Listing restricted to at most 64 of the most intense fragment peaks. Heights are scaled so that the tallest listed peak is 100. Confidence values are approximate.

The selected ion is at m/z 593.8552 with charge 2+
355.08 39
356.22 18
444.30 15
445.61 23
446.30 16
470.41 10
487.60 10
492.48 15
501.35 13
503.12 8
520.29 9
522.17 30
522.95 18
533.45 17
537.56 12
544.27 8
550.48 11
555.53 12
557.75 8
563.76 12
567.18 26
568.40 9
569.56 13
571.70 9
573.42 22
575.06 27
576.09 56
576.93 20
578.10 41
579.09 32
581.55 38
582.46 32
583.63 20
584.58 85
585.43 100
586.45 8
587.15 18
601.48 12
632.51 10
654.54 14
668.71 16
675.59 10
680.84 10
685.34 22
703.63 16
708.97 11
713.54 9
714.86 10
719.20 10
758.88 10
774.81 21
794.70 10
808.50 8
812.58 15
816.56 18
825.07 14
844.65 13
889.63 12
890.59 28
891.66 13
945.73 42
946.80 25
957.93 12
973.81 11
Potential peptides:
1) IKEIAVSIEGK	confident
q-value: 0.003
Neutral mass: 1185.696 Da
Matched peaks: y4 = 446.30; y5 = 533.45; y10^2+ or b5-H2O = 537.56; b5 = 555.53; precursor-H2O^2+ = 584.58; y6 = 632.51; b6 = 654.54; y7 = 703.63; y8 = 816.56; y9 = 945.73; y9 isotope = 946.80

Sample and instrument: Sample species: Selaginella moellendorffii. Conditions of this sample: run type: fraction series; material: green tissue; extract: native protein extract, size exclusion chromatography; fraction: SEC fraction 04. The protease here was trypsin. For these measurements the instrument was Orbitrap Fusion Lumos. Expect fragment mass errors of up to 0.5 m/z.